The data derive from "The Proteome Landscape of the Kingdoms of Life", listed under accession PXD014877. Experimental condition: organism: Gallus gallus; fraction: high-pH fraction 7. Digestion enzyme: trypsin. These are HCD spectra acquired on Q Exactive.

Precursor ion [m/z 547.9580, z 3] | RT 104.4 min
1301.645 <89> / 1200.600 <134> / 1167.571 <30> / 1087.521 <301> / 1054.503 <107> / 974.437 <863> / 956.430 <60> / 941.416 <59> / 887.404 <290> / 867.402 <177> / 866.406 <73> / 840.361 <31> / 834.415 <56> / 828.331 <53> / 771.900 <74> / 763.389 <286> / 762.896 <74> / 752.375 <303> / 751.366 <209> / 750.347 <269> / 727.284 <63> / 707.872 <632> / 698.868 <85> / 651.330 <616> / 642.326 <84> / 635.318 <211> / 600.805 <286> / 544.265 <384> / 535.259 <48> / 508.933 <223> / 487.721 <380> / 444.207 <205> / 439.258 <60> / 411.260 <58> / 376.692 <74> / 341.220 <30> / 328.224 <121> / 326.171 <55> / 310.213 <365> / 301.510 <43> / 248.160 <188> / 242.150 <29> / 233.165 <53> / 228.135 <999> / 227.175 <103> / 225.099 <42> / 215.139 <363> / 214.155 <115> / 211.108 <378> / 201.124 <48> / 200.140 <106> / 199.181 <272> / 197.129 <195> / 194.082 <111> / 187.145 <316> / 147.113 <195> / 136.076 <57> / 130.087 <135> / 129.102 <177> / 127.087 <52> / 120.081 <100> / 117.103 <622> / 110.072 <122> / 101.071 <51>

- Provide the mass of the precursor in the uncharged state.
  1640.852 Da, i.e. (m/z − 1.00728) × 3.

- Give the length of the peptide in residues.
  15 residues long.

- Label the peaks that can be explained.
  {"y1": 147.113, "y2": 248.160, "y6": 635.318, "y7": 750.347, "y8": 887.404, "y8^2": 444.207, "y9": 974.437, "y9^2": 487.721, "y10": 1087.521, "y10^2": 544.265, "y11": 1200.600, "y11^2": 600.805, "y12": 1301.645, "y12^2": 651.330, "y13^2": 707.872, "y14^2": 771.900, "b2": 228.135, "b3": 341.220, "y1-H2O": 129.102, "y1-NH3": 130.087, "y4-NH3^2": 201.124, "y9-H2O": 956.430, "y10-H2O^2": 535.259, "y12-H2O^2": 642.326, "y13-H2O^2": 698.868, "y14-H2O^2": 762.896, "y14-NH3^2": 763.389, "b2-NH3": 211.108, "a2": 200.140, "int. IT-CO": 187.145, "int. IT-H2O": 197.129, "int. LI-CO": 199.181, "int. QI-CO": 214.155, "int. IT": 215.139, "int. SH": 225.099, "int. LI": 227.175, "int. QI": 242.150, "int. ITL-H2O": 310.213, "int. ITL": 328.224, "Q immonium": 101.071, "H immonium": 110.072}

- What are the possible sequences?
  VQITLISHDC(cam)GGLTK
P(correct): 99%